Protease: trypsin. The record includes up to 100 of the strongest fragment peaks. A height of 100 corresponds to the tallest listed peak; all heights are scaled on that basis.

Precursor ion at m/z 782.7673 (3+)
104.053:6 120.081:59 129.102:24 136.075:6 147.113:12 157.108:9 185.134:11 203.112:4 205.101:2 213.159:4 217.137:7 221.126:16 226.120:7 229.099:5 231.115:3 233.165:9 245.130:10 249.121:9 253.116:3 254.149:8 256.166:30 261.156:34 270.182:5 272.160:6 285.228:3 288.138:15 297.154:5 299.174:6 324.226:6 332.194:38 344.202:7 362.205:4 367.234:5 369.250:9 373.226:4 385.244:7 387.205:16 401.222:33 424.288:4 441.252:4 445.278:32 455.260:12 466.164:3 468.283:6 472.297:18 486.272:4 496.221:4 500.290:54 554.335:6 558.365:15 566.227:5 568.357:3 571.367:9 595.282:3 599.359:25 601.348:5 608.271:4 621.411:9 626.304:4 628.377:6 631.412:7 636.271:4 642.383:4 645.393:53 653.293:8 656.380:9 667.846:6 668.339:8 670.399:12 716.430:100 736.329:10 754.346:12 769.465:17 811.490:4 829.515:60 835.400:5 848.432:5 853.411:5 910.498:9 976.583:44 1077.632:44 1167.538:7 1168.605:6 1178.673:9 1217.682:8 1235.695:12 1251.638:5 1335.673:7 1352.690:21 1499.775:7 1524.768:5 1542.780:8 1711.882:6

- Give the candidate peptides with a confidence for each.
  VGVMLVGLGGNNGTTFLASILANK
How sure: very high

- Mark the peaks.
  104.05  imm. M
120.08  imm. F
129.10  a2
147.11  y1
213.16  internal-LV
217.14  internal-ML-CO
231.12  internal-VM
245.13  internal-ML
249.12  internal-TF
254.15  internal-LAS-H2O
256.17  b3
261.16  y2
270.18  internal-LVG
272.16  internal-LAS
288.14  internal-GVM
299.17  internal-LAN
332.19  y3
344.20  internal-VML
362.21  internal-TFL
385.24  internal-LASI
387.21  b4
401.22  internal-GVML
445.28  y4
472.30  a5
500.29  b5
558.37  y5
571.37  a6
599.36  b6
645.39  y6
656.38  b7
716.43  y7
769.47  b8
829.52  y8
976.58  y9
1077.63  y10
1168.61  b13
1178.67  y11
1217.68  y12-H2O
1235.70  y12
1352.69  b15-H2O
1499.78  b16-H2O